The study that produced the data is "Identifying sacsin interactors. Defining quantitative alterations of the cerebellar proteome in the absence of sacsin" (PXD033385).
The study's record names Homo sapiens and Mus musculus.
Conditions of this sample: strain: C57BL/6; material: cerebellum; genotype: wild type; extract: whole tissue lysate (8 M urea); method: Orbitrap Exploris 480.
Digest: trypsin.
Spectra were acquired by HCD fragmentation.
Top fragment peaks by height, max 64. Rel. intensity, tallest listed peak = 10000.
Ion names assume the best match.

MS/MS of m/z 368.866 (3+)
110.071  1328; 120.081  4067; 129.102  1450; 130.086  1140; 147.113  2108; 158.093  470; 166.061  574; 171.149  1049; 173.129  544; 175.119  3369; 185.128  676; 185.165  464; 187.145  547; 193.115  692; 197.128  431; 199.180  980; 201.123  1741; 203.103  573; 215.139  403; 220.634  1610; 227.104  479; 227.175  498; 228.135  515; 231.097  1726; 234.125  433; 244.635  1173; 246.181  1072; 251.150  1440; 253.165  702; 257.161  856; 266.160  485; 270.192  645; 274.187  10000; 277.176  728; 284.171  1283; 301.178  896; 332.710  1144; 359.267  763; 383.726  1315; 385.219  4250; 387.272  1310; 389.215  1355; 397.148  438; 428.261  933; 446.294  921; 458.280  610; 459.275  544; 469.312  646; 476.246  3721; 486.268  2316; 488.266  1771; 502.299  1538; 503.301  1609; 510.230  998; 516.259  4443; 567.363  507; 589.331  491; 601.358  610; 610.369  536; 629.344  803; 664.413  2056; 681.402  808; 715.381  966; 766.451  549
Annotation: y1-NH3 = 158.093, y1 = 175.119, b3++ = 193.115, b2-NH3 = 253.165, y2-NH3 = 257.161, b2 = 270.192, y2 = 274.187, b3 = 385.219, y3 = 389.215, y4 = 476.246, a4 = 488.266, b4 = 516.259, y5 = 589.331, b5 = 629.344
Ranked matches:
1. LRDMLSDVR: 99%
Matched intensity: 39%
Bonds covered: 7 of 8
Order not fixed by the main ion series: L1-R2